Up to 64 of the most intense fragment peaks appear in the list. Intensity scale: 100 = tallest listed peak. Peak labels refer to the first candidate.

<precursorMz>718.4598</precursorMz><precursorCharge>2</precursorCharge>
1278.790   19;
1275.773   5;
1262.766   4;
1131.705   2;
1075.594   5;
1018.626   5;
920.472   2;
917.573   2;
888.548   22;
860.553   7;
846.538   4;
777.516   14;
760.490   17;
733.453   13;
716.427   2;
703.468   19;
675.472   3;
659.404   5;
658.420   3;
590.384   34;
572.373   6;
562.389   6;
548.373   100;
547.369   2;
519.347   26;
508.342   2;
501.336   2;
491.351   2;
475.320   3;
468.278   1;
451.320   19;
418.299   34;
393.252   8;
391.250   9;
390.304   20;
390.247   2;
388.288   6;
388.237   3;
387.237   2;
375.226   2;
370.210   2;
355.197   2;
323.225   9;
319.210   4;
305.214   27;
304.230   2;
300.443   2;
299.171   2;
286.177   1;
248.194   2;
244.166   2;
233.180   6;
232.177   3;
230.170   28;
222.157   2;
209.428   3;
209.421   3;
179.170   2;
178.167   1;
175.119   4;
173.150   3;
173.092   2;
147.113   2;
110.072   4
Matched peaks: 451.320 = y1, 548.373 = y2, 860.553 = y5, 917.573 = y6, 1018.626 = y7, 418.299 = b1, 519.347 = b2, 760.490 = b5, 888.548 = b6, 658.420 = y3-H2O, 659.404 = y3-NH3, 501.336 = b2-H2O, 390.304 = a1, 491.351 = a2, 370.210 = int GIAQ, 305.214 = cleaved tag
Top candidate: [+304.2071]-LTGIAQPK[+304.2071] [firm]
Calculated mass: 1434.9055 Da; Protein match: Homeobox protein TGIF2LX (TGIF2LX, Q8IUE1); Protein positions: 183-190; Neutral mass: 1434.905 Da

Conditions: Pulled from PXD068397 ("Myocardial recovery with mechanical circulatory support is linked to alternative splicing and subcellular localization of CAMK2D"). Organism: Homo sapiens. Digestion was done with trypsin. Run on Q Exactive HF-X. The software merged each recognised isotope cluster into one peak at charge 1.